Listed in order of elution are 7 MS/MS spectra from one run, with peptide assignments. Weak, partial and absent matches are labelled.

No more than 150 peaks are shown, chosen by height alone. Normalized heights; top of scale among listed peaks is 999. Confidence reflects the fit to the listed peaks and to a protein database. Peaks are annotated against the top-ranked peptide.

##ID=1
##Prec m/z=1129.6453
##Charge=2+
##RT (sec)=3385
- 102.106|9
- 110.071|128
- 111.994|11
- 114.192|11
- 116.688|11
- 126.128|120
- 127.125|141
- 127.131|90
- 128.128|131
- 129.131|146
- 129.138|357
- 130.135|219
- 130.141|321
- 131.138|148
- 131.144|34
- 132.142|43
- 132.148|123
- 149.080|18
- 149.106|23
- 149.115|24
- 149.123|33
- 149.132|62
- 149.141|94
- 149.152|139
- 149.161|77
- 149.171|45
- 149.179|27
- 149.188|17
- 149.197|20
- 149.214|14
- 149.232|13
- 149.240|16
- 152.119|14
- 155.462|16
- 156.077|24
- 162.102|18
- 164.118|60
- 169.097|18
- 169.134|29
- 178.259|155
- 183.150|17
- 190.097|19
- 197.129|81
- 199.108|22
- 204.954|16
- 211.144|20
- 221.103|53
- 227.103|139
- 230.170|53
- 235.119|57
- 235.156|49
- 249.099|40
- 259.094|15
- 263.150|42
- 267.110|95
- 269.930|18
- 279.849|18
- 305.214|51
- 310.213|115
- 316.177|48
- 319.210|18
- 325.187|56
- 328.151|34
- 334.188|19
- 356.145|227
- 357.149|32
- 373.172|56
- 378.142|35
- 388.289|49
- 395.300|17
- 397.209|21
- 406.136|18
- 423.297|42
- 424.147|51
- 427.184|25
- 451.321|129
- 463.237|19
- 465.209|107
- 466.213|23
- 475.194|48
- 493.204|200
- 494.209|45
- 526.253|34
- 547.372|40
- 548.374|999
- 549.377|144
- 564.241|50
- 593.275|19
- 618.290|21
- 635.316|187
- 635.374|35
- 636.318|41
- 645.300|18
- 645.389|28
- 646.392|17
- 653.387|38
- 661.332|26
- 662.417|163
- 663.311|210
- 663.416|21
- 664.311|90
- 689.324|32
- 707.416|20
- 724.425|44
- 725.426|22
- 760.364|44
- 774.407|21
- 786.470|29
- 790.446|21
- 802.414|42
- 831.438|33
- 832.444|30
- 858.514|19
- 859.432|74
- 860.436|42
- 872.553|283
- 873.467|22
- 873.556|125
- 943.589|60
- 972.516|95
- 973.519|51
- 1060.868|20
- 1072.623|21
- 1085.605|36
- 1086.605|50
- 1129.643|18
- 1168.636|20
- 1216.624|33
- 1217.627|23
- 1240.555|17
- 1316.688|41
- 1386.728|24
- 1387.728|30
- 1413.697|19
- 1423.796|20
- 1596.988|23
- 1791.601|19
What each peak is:
y1 +K(tmtpro): 451.32
y2 +P: 548.37
y3 +N: 662.42
y5 +PL: 872.55
y6 +A: 943.59
b4: 397.21
b5 +E: 526.25
b6 +H: 663.31
b7 +P: 760.36
b8 +V: 859.43
b9 +L: 972.52
b10 +L: 1085.61
b13 +TEA: 1386.73
y3-NH3: 645.39
y9-NH3 2+: 635.37
y13-NH3 2+: 858.51
b6-H2O: 645.30
b11-H2O: 1168.64
a6: 635.32
a8: 831.44
precursor 2+: 1129.64
internal PVL: 310.21
internal PLN: 325.19
internal HPV: 334.19
internal PEE: 356.15
internal PVLL: 423.30
internal APEE: 427.18
internal PEEH: 493.20
internal PVLLTE: 653.39
internal PEEHPV: 689.32
immonium H: 110.07
tag ion: 305.21
tag reporter: 126.13
tag reporter: 127.13
tag reporter: 127.13
tag reporter: 128.13
tag reporter: 129.13
tag reporter: 129.14
tag reporter: 130.14
tag reporter: 130.14
tag reporter: 131.14
tag reporter: 131.14
tag reporter: 132.14
tag reporter: 132.15
internal PEE isotope: 357.15
internal PEEH isotope: 494.21
y2 isotope: 549.38
a6 isotope: 636.32
y3-NH3 isotope: 646.39
y3 isotope: 663.42
b6 isotope: 664.31
a8 isotope: 832.44
b8 isotope: 860.44
y5 isotope: 873.56
b9 isotope: 973.52
b13 isotope: 1387.73
Best match: VAPEEHPVLLTEAPLNPK(tmtpro), confident
Calculated monoisotopic mass: 2257.2643 Da | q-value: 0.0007

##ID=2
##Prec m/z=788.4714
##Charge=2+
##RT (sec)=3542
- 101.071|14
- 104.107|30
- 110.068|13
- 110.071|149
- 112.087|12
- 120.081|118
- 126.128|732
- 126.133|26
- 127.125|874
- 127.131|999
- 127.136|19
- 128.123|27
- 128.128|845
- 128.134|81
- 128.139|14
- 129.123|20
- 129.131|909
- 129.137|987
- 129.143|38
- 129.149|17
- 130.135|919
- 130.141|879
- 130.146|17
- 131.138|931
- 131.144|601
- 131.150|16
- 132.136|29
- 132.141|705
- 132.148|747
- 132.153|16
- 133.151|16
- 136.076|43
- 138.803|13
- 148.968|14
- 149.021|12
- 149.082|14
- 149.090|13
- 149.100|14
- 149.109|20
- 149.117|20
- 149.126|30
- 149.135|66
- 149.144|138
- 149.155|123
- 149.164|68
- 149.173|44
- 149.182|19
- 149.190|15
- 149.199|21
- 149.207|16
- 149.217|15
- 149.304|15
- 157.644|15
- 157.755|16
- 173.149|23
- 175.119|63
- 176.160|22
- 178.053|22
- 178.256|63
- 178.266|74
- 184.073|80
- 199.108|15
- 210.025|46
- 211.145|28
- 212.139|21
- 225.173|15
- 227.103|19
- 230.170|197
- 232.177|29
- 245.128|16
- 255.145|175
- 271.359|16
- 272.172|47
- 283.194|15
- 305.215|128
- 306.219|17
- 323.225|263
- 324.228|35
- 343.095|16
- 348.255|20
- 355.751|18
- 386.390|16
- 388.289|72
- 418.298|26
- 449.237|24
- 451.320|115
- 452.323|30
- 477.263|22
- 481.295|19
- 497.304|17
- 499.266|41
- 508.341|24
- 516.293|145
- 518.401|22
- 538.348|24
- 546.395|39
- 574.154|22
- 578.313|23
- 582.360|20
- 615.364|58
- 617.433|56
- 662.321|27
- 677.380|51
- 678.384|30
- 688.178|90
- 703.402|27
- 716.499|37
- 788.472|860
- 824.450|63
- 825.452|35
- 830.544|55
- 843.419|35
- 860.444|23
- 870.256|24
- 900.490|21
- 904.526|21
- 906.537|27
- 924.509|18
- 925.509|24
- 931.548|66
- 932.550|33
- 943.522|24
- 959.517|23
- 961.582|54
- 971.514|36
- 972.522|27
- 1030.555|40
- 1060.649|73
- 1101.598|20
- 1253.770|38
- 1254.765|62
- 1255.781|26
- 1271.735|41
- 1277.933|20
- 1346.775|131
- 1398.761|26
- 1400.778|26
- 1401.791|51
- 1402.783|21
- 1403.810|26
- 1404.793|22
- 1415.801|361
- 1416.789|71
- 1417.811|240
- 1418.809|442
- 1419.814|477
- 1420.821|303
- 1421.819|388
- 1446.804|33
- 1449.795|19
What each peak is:
y1 +R: 175.12
y2 +P: 272.17
y4 +PF: 516.29
y5 +V: 615.36
y7 +NM: 860.44
y8 +V: 959.52
y9 +A: 1030.56
b2 +K(tmtpro)L: 546.40
b3 +A: 617.43
b4 +V: 716.50
b5 +N: 830.54
b6 +M: 961.58
b6 2+: 481.30
b7 +V: 1060.65
y2-NH3: 255.15
y4-NH3: 499.27
y7-NH3: 843.42
a2: 518.40
precursor 2+: 788.47
immonium R-NH3: 112.09
immonium F: 120.08
tag ion: 305.22
tag reporter: 126.13
tag reporter: 126.13
tag reporter: 127.13
tag reporter: 127.13
tag reporter: 127.14
tag reporter: 128.12
tag reporter: 128.13
tag reporter: 128.13
tag reporter: 128.14
tag reporter: 129.13
tag reporter: 129.14
tag reporter: 129.14
tag reporter: 130.14
tag reporter: 130.14
tag reporter: 130.15
tag reporter: 131.14
tag reporter: 131.14
tag reporter: 131.15
tag reporter: 132.14
tag reporter: 132.14
tag reporter: 132.15
tag reporter: 132.15
tag reporter: 133.15
tag ion isotope: 306.22
Best match: K(tmtpro)LAVNMVPFPR, likely; or (tmtpro)-KLAVNMVPFPR, unlikely
The doubt is over which residue is modified.

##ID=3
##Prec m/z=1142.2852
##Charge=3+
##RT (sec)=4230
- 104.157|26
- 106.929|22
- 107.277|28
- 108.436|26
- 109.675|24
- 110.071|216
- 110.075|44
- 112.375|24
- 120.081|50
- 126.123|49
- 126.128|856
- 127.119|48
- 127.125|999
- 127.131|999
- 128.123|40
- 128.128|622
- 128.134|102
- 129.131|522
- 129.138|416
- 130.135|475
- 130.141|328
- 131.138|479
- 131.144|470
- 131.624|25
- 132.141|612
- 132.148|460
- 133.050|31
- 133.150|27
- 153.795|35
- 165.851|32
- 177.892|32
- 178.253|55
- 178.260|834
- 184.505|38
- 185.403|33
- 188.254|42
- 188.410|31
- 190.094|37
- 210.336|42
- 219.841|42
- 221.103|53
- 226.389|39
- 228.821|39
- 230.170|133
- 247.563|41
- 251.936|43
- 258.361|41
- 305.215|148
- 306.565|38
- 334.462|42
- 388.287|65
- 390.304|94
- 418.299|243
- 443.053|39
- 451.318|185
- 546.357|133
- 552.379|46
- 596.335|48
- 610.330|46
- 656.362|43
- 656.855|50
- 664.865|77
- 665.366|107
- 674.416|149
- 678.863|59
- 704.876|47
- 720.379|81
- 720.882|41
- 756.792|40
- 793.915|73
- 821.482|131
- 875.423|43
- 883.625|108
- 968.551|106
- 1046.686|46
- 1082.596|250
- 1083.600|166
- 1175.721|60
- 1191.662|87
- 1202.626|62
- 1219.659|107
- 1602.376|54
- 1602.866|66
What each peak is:
y1 +K(tmtpro): 451.32
y2 +K(tmtpro): 883.63
y3 +Y: 1046.69
y4 +E: 1175.72
b1 +(tmtpro)-L: 418.30
b2 +Q: 546.36
b3 +Q: 674.42
b4 +F: 821.48
b5 +F: 968.55
b6 +N: 1082.60
b7 +H: 1219.66
b7 2+: 610.33
b8 2+ +H: 678.86
b7-NH3: 1202.63
a1: 390.30
a7: 1191.66
immonium H: 110.07
immonium F: 120.08
tag ion: 305.22
tag reporter: 126.12
tag reporter: 126.13
tag reporter: 127.12
tag reporter: 127.13
tag reporter: 127.13
tag reporter: 128.12
tag reporter: 128.13
tag reporter: 128.13
tag reporter: 129.13
tag reporter: 129.14
tag reporter: 130.14
tag reporter: 130.14
tag reporter: 131.14
tag reporter: 131.14
tag reporter: 132.14
tag reporter: 132.15
tag reporter: 133.15
b6 isotope: 1083.60
Best match: (tmtpro)-LQQFFNHHM(ox)FVLEQEEYK(tmtpro)K(tmtpro) isolated at M+1, probable
Calculated monoisotopic mass: 3422.8267 Da | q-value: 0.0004

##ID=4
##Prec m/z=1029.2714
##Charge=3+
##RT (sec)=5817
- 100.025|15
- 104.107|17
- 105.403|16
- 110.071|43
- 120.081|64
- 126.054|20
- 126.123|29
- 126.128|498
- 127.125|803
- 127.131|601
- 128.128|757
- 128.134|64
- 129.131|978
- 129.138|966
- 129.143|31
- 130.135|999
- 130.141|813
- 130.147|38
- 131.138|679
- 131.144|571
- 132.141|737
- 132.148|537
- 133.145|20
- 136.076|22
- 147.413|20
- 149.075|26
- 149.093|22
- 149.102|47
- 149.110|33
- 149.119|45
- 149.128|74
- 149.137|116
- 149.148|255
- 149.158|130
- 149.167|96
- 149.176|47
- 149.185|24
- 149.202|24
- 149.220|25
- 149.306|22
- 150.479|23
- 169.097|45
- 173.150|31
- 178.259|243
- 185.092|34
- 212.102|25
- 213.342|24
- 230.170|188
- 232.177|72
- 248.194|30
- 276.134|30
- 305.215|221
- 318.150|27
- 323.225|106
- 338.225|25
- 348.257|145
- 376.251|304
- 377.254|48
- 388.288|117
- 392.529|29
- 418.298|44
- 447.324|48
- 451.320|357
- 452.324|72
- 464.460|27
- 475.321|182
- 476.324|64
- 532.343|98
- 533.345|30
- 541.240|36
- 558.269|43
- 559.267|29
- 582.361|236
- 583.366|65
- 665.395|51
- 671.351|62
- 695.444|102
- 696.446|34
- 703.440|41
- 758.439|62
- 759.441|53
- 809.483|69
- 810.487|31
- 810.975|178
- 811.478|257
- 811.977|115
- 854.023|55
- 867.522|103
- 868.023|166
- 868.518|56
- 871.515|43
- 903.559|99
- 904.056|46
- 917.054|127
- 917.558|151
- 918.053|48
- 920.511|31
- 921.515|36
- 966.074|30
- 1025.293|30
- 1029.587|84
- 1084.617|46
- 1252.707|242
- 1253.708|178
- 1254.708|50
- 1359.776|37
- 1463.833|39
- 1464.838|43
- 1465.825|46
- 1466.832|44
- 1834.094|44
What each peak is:
y1 +K(tmtpro): 451.32
y2 +M: 582.36
y3 +L: 695.44
y4 +N: 809.48
y6 +FQ: 1084.62
y8 +PA: 1252.71
b1 +(tmtpro)-A: 376.25
b2 +V: 475.32
b3 +G: 532.34
b5 +PE: 758.44
b6 +I: 871.52
b10 2+: 810.98
b11 2+ +L: 867.52
b12 2+ +V: 917.05
y5-NH3: 920.51
a1: 348.26
a2: 447.32
internal PA: 169.10
internal FQ: 276.13
internal PAFQN: 558.27
internal PAFQNL: 671.35
immonium F: 120.08
tag ion: 305.22
tag reporter: 126.12
tag reporter: 126.13
tag reporter: 127.13
tag reporter: 127.13
tag reporter: 128.13
tag reporter: 128.13
tag reporter: 129.13
tag reporter: 129.14
tag reporter: 129.14
tag reporter: 130.14
tag reporter: 130.14
tag reporter: 130.15
tag reporter: 131.14
tag reporter: 131.14
tag reporter: 132.14
tag reporter: 132.15
tag reporter: 133.15
b1 isotope: 377.25
y1 isotope: 452.32
b2 isotope: 476.32
b3 isotope: 533.35
internal PAFQN isotope: 559.27
y2 isotope: 583.37
y3 isotope: 696.45
b5 isotope: 759.44
y4 isotope: 810.49
b10 2+ isotope: 811.48
b10 2+ 2nd isotope: 811.98
b11 2+ isotope: 868.02
b11 2+ 2nd isotope: 868.52
b12 2+ isotope: 917.56
b12 2+ 2nd isotope: 918.05
y5-NH3 isotope: 921.52
y8 isotope: 1253.71
y8 2nd isotope: 1254.71
Best match: (tmtpro)-AVGPEITK(tmtpro)TDLVPAFQNLMK(tmtpro) isolated at M+1, confident
Calculated monoisotopic mass: 3083.7875 Da | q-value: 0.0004

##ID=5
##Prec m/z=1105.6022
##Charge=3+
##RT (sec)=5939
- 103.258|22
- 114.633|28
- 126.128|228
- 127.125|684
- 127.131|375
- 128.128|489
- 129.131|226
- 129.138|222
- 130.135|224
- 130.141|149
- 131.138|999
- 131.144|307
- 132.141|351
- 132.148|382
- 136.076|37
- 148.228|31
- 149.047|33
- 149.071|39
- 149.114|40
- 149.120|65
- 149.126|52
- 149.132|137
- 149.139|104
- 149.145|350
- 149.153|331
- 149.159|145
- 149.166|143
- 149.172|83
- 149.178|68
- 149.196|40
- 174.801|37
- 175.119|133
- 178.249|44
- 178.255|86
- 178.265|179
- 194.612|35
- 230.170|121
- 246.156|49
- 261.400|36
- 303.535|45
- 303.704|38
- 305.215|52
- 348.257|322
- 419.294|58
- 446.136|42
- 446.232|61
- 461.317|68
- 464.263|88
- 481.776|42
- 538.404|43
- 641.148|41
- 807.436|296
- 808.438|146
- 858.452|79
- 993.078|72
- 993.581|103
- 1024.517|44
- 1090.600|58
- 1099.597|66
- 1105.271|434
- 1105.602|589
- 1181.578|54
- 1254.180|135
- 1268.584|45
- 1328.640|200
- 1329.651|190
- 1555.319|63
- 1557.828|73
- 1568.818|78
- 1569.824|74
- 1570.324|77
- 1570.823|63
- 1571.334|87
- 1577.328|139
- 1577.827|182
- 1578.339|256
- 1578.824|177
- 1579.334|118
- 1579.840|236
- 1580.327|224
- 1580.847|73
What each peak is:
y1 +R: 175.12
y2 +A: 246.16
y4 +FA: 464.26
y7 +LTE: 807.44
y11: 1181.58
y12 +F: 1328.64
b1 +(tmtpro)-R: 461.32
b13 2+: 993.08
y18-H2O 2+: 1099.60
immonium Y: 136.08
tag ion: 305.22
tag reporter: 126.13
tag reporter: 127.13
tag reporter: 127.13
tag reporter: 128.13
tag reporter: 129.13
tag reporter: 129.14
tag reporter: 130.14
tag reporter: 130.14
tag reporter: 131.14
tag reporter: 131.14
tag reporter: 132.14
tag reporter: 132.15
y7 isotope: 808.44
b13 2+ isotope: 993.58
y12 isotope: 1329.65
Best match: (tmtpro)-RTPFGAYGGLLK(tmtpro)DFSATDLTEFAAR isolated at M+2, probable
Calculated monoisotopic mass: 3311.7800 Da | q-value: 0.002

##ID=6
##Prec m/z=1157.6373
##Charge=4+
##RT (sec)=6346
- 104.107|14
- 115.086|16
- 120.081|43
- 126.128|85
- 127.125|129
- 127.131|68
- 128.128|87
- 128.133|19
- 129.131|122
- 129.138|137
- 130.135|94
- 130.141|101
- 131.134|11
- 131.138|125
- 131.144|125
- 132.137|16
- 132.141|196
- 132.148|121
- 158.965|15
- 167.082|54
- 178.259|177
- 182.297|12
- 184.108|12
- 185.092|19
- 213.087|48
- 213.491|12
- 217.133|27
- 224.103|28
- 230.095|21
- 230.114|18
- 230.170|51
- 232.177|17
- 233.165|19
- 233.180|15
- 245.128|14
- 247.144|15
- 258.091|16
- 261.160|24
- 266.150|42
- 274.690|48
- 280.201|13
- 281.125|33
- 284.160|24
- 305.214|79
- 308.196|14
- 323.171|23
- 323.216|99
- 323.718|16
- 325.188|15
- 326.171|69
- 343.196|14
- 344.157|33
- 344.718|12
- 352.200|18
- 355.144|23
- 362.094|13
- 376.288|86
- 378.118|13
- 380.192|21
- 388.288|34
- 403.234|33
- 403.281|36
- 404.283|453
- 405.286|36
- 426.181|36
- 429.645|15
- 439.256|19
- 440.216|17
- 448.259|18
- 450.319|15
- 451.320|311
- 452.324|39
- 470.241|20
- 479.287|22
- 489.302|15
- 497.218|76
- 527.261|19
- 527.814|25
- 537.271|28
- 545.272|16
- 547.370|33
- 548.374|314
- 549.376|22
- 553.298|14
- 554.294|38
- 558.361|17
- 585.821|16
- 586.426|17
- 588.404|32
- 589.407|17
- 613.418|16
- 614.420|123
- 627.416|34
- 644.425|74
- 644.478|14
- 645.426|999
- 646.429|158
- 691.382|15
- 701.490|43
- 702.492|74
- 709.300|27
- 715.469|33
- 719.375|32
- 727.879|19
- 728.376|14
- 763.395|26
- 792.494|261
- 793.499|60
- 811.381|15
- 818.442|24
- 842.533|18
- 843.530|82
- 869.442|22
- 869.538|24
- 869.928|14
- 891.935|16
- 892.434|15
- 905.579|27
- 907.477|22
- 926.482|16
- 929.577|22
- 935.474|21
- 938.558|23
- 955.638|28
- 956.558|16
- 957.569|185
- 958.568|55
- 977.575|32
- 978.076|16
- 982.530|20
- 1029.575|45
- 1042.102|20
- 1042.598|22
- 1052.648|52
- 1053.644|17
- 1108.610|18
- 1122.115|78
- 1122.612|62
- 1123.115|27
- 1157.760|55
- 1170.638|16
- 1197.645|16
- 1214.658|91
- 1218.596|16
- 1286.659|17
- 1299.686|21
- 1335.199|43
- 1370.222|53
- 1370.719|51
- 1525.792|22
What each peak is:
y1 +K(tmtpro): 451.32
y2 +P: 548.37
y2 2+: 274.69
y3 +P: 645.43
y3 2+: 323.22
y4 +F: 792.49
y5 +I: 905.58
y6 +F: 1052.65
b1 +(tmtpro)-V: 404.28
b3 +PI: 614.42
b4 +T: 715.47
b5 +Q: 843.53
b6 +N: 957.57
b8 +PC(cam): 1214.66
b12 2+: 977.58
b13 2+ +E: 1042.10
b14 2+ +C(cam): 1122.12
b15 2+ +P: 1170.64
b19 2+: 1370.22
y3-H2O: 627.42
a1: 376.29
a3: 586.43
a6: 929.58
internal PS-H2O: 167.08
internal PS: 185.09
internal PD: 213.09
internal FP-CO: 217.13
internal PC(cam)-CO: 230.10
internal TQ: 230.11
internal FI-CO: 233.17
internal FP: 245.13
internal VF: 247.14
internal PC(cam): 258.09
internal FI: 261.16
internal PSV-H2O: 266.15
internal PSV: 284.16
internal PPL: 308.20
internal LGGP: 325.19
internal PDL: 326.17
internal ITQ: 343.20
internal TQN: 344.16
internal PC(cam)P: 355.14
internal PPC(cam)A: 426.18
internal PDLL: 439.26
internal PPC(cam)AA: 497.22
internal PDLLGG: 553.30
internal PITQN: 554.29
internal PSVFIF: 691.38
internal PPLK(tmtpro)E: 869.54
internal PPLK(tmtpro)EC(cam): 1029.58
immonium F: 120.08
tag ion: 305.21
tag reporter: 126.13
tag reporter: 127.13
tag reporter: 127.13
tag reporter: 128.13
tag reporter: 128.13
tag reporter: 129.13
tag reporter: 129.14
tag reporter: 130.14
tag reporter: 130.14
tag reporter: 131.13
tag reporter: 131.14
tag reporter: 131.14
tag reporter: 132.14
tag reporter: 132.14
tag reporter: 132.15
y3 2+ isotope: 323.72
b1 isotope: 405.29
y1 isotope: 452.32
y2 isotope: 549.38
y3 isotope: 646.43
y4 isotope: 793.50
b6 isotope: 958.57
b12 2+ isotope: 978.08
b13 2+ isotope: 1042.60
y6 isotope: 1053.64
b14 2+ isotope: 1122.61
b14 2+ 2nd isotope: 1123.12
b19 2+ isotope: 1370.72
Best match: (tmtpro)-VPITQNPC(cam)PPLK(tmtpro)EC(cam)PPC(cam)AAPDLLGGPSVFIFPPK(tmtpro) isolated at M+1, confident
Calculated monoisotopic mass: 4625.5034 Da | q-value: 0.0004

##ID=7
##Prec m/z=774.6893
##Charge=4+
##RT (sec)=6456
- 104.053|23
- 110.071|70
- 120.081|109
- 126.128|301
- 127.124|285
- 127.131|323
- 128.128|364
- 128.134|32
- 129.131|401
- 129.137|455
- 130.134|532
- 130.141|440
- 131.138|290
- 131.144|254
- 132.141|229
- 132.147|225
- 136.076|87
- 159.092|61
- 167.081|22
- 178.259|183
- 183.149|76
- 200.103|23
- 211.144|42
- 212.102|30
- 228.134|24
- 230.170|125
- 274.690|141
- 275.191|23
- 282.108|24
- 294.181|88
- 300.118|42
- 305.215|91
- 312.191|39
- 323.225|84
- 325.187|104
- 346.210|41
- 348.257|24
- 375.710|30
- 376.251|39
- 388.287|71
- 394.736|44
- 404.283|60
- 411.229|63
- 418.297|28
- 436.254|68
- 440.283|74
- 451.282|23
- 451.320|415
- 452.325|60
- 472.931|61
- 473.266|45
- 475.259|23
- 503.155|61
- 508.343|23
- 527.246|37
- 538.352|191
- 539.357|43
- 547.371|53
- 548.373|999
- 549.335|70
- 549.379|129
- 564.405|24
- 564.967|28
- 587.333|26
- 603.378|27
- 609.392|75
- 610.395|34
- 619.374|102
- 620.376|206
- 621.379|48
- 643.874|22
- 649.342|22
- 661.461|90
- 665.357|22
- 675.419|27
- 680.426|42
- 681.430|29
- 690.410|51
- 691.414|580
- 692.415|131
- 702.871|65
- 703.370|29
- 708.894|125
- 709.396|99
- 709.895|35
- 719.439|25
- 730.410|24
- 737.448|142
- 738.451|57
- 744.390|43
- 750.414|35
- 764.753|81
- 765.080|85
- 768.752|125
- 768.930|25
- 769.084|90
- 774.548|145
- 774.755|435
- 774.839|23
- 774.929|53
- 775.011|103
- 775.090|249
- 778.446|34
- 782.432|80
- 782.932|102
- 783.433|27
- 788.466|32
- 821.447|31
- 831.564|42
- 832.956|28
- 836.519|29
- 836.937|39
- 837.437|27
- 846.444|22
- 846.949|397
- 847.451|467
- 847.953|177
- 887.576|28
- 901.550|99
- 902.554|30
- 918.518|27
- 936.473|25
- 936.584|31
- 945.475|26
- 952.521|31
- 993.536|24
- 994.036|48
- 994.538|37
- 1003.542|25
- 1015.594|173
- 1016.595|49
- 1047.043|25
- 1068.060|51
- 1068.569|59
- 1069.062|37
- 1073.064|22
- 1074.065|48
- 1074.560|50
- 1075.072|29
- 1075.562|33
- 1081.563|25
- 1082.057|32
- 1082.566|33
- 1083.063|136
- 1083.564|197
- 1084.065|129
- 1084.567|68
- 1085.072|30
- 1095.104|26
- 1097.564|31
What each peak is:
y1 +K(tmtpro): 451.32
y2 +P: 548.37
y2 2+: 274.69
y3 +L: 661.46
y5 +GL: 831.56
b1 +(tmtpro)-M: 436.25
b2 +L: 549.34
b3 +A: 620.38
b4 +A: 691.41
b5 +P: 788.47
b6 +I: 901.55
b7 +N: 1015.59
y11-NH3 2+: 768.93
internal PSD-H2O: 282.11
internal PSD: 300.12
internal PIN: 325.19
internal PSDIN: 527.25
immonium M: 104.05
immonium Y: 136.08
tag ion: 305.22
tag reporter: 126.13
tag reporter: 127.12
tag reporter: 127.13
tag reporter: 128.13
tag reporter: 128.13
tag reporter: 129.13
tag reporter: 129.14
tag reporter: 130.13
tag reporter: 130.14
tag reporter: 131.14
tag reporter: 131.14
tag reporter: 132.14
tag reporter: 132.15
y2 2+ isotope: 275.19
y1 isotope: 452.33
y2 isotope: 549.38
b3 isotope: 621.38
b4 isotope: 692.42
b6 isotope: 902.55
b7 isotope: 1016.60
Best match: (tmtpro)-MLAAPINPSDINM(ox)IQGNYGLLPK(tmtpro) isolated at M+1, likely; or (tmtpro)-MLAAPINP(ox)SDINMIQGNYGLLPK(tmtpro) isolated at M+1, unlikely; or (tmtpro)-MLAAPINPSDIN(deam)M(ox)IQGNYGLLPK(tmtpro), unlikely

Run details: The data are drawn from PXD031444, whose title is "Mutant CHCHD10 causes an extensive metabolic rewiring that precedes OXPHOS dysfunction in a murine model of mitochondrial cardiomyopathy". The sample was sourced from Mus musculus. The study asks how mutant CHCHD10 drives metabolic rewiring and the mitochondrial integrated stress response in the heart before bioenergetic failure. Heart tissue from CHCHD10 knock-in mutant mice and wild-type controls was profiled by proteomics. Sample conditions: material: heart. Proteins were proteolysed with trypsin. Which instrument and fragmentation? Orbitrap Fusion Lumos and HCD.